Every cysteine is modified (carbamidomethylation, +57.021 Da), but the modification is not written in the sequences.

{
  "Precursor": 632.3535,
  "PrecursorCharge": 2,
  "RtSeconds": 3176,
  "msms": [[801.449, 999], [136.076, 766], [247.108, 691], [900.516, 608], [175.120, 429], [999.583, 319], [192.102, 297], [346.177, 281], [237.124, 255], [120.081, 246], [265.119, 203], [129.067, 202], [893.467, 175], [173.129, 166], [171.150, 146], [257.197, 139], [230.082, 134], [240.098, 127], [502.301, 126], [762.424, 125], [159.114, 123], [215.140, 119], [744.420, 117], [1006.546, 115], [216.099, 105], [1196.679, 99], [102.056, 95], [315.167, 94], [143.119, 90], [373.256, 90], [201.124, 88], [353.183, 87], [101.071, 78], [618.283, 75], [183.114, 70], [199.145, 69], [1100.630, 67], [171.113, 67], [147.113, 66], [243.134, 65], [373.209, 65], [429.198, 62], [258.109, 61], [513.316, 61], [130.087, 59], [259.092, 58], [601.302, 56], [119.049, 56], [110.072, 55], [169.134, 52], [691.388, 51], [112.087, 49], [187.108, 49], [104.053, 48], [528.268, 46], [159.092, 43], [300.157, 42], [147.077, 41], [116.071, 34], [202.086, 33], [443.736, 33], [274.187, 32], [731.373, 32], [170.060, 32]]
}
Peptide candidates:
#1 YTVVGIEEVVR [99%]
Formula: C57H94N14O18 | Calculated mass: 1262.6871 Da | Precursor mass error: +4.3 ppm | Matched intensity: 66% | Bond coverage: 9 of 10 | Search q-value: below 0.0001 | Measured neutral mass: 1262.692 Da
Ion assignments: 175.120 y1; 274.187 y2; 373.256 y3; 502.301 y4; 744.420 y6; 801.449 y7; 900.516 y8; 999.583 y9; 1100.630 y10; 265.119 b2; 247.108 b2-H2O; 346.177 b3-H2O; 237.124 a2; 143.119 internal GI-CO; 171.113 internal GI; 171.150 internal VV-CO; 173.129 internal TV-CO; 183.114 internal TV-H2O; 199.145 internal VV; 201.124 internal TV; 215.140 internal IE-CO; 243.134 internal IE; 259.092 internal EE; 300.157 internal GIE; 429.198 internal GIEE; 102.056 imm(E); 112.087 imm(R-NH3); 136.076 imm(Y)
Probably mixed in: EQLMAQQLFR (2+, m/z 632.33): 258.109 b2; 691.388 y5; 762.424 y6; 893.467 y7; 1006.546 y8

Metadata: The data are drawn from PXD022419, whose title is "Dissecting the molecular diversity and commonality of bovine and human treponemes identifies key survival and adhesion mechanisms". Experimental condition: material: cell pellet. Proteins were subjected to digestion with trypsin. Acquisition was done on Q Exactive.